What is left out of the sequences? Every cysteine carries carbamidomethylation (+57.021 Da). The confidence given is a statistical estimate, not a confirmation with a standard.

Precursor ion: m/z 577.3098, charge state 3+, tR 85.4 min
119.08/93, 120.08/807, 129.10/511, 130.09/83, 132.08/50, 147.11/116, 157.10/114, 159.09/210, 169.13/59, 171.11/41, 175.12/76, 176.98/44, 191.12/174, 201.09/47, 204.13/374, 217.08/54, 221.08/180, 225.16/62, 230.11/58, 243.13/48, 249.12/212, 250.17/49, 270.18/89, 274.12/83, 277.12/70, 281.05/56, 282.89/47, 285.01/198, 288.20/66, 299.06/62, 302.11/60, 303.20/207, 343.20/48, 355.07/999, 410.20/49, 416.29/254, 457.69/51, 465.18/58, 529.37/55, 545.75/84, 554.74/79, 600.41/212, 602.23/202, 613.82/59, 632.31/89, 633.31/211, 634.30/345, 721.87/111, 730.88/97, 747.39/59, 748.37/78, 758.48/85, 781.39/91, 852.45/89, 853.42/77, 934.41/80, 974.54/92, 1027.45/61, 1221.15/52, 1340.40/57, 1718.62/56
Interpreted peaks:
147.11,y1+ +K
204.13,y2+ +G
303.20,y3+ +V
416.29,y4+ +I
529.37,y5+ +I
600.41,y6+ +A
758.48,y8+ +GT
974.54,y10+ +DT
730.88,y14++
157.10,b2+ +GV
270.18,b3+ +L
130.09,y1-NH3+
721.87,y14-H2O++
129.10,a2+
230.11,int. GTA
343.20,int. GTAI
Rank 1: GVLPTCQDTGTAIIVGK - secure
Modified residues: only the fixed ones
Elemental formula: C74H128N20O25S
Calculated mass: 1728.9080 Da
Mass error: -0.3 ppm
Share of listed intensity explained: 30%
Cleavages seen: 10 of 16

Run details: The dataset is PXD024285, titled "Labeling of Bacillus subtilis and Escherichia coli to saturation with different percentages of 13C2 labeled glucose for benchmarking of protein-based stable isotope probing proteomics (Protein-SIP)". Species in the dataset: Escherichia coli and Bacillus subtilis subsp. subtilis 6051-HGW. Conditions of this sample: strain: K12; material: cells; medium: M9 minimal medium with glucose; treatment: glucose-2-13C labeling; dose: 0% 13C2 glucose (natural abundance). Enzyme used for proteolysis: trypsin. Spectra were acquired by HCD fragmentation; the instrument was Q Exactive Plus.